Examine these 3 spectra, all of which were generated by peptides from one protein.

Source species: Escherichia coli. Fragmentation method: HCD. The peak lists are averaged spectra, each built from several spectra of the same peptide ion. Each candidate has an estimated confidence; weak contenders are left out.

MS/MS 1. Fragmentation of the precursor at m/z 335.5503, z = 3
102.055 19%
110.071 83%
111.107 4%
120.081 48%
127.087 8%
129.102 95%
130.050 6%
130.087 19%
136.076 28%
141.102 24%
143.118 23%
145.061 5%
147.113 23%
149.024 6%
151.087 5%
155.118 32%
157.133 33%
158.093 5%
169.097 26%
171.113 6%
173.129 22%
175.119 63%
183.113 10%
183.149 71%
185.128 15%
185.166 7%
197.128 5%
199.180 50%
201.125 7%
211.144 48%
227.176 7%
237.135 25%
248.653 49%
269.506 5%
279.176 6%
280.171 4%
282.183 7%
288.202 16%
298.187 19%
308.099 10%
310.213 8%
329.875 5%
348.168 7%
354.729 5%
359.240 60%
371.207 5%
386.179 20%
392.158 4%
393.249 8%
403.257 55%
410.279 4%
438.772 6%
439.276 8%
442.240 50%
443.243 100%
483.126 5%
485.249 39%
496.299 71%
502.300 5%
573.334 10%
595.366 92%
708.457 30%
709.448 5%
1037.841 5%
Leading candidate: KAPIVHALR
Confidence: 99%
Fragment matches: 110.071 [H immonium] | 158.093 [y1-NH3] | 175.119 [y1] | 183.113 [b2-NH3] | 197.128 [b4-NH3^2] | 248.653 [y4^2] | 282.183 [int. API] | 288.202 [y2] | 298.187 [y5^2] | 310.213 [int. PIV] | 329.875 [precursor-NH3^3] | 354.729 [y6^2] | 359.240 [y3] | 393.249 [b4-NH3] | 403.257 [y7^2] | 410.279 [b4] | 438.772 [y8^2] | 496.299 [y4] | 595.366 [y5] | 708.457 [y6]

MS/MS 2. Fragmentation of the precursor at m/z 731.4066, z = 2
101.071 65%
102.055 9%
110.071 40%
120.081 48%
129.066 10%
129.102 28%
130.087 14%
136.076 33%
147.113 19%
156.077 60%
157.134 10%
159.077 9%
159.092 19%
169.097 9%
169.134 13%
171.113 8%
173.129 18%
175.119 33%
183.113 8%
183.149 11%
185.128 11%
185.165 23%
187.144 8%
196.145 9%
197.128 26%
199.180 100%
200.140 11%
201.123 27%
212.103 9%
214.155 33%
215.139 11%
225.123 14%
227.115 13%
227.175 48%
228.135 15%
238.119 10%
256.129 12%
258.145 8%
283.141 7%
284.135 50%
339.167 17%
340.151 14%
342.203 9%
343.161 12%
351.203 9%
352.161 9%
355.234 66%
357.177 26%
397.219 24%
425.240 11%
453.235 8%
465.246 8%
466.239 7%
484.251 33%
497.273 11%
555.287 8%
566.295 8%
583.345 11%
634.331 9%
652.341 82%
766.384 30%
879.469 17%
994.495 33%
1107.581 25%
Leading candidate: IIQIDINPASIGAH
Confidence: 99%
Fragment matches: 101.071 [Q immonium] | 110.071 [H immonium] | 129.066 [int. GA] | 156.077 [y1] | 159.077 [int. AS] | 169.097 [int. PA] | 171.113 [int. IG] | 173.129 [int. SI-CO] | 183.113 [int. SI-H2O] | 199.180 [a2] | 200.140 [int. IN-CO] | 201.123 [int. SI] | 212.103 [int. NP] | 227.115 [y2] | 227.175 [b2] | 228.135 [int. IN] | 238.119 [int. PAS-H2O] | 256.129 [int. PAS] | 258.145 [int. SIG] | 283.141 [int. NPA] | 284.135 [y3] | 342.203 [int. IDI] | 343.161 [int. DIN] | 355.234 [b3] | 357.177 [int. QID] | 397.219 [y4] | 466.239 [y5-H2O] | 484.251 [y5] | 497.273 [int. PASIGA] | 555.287 [y6] | 583.345 [b5] | 634.331 [y7-H2O] | 652.341 [y7] | 766.384 [y8] | 879.469 [y9] | 994.495 [y10] | 1107.581 [y11]

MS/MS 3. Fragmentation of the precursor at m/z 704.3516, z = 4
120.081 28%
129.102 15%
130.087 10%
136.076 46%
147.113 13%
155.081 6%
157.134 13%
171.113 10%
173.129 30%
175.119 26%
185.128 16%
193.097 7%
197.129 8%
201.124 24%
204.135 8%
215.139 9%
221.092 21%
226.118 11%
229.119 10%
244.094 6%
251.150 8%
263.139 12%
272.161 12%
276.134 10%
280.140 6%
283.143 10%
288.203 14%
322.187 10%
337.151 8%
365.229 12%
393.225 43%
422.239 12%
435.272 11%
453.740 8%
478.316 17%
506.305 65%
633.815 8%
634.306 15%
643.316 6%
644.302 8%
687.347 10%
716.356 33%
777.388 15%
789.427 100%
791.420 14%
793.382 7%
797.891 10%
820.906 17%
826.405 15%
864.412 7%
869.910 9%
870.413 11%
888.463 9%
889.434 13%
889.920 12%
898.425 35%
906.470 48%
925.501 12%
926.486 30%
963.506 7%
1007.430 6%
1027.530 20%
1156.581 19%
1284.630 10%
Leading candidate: IAAHIPSSEIGSGYFQETHPQELFR
Confidence: 99%
Fragment matches: 120.081 [F immonium] | 136.076 [Y immonium] | 157.134 [a2] | 171.113 [int. IG] | 175.119 [y1] | 185.128 [b2] | 193.097 [int. GY-CO] | 221.092 [int. GY] | 226.118 [int. PQ] | 251.150 [int. HI] | 276.134 [int. FQ] | 280.140 [int. AAH] | 322.187 [y2] | 365.229 [a4] | 393.225 [b4] | 435.272 [y3] | 453.740 [b9^2] | 478.316 [a5] | 506.305 [b5] | 633.815 [y10-H2O^2] | 634.306 [y10-NH3^2] | 716.356 [y11^2] | 789.427 [y6] | 797.891 [y12^2] | 820.906 [b16-H2O^2] | 826.405 [y13^2] | 869.910 [y14^2] | 870.413 [y14^2+i] | 888.463 [b9-H2O] | 889.434 [y15-H2O^2] | 889.920 [y15-NH3^2] | 898.425 [y15^2] | 906.470 [b9] | 926.486 [y7] | 1027.530 [y8] | 1156.581 [y9] | 1284.630 [y10]

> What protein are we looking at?
Pyruvate dehydrogenase [ubiquinone] (poxB, P07003).

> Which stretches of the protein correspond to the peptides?
IAAHIPSSEIGSGYFQETHPQELFR (98-122), KAPIVHALR (227-235), IIQIDINPASIGAH (288-301).

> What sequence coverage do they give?
8% of the sequence (48 out of 572 residues).